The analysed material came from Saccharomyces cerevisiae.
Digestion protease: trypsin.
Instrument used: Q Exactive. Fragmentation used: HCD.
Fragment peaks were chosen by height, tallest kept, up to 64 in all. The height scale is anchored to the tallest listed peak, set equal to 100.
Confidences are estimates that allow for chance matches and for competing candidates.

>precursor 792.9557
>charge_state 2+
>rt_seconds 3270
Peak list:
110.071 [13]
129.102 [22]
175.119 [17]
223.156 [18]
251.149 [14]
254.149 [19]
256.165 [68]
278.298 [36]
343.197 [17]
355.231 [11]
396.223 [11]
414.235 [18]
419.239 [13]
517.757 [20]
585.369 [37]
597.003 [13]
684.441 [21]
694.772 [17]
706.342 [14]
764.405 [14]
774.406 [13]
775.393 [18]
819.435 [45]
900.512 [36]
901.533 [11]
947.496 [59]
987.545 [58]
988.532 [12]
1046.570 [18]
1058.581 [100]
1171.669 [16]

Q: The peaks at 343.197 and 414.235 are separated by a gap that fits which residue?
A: For a gap of 71.038, the match is alanine (A), with residue mass 71.037.

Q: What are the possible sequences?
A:
1. ATVAAIASSEVPTVIR	90%

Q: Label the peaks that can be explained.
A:
- y10, 1058.581
- AAI internal, 256.165
- y9, 987.545
- y5, 585.369
- y8, 900.512
- y6, 684.441
- b3-H2O, 254.149
- b5, 414.235
- b4, 343.197
- y1, 175.119
- y11, 1171.669
- VAAI internal, 355.231
- b5-H2O, 396.223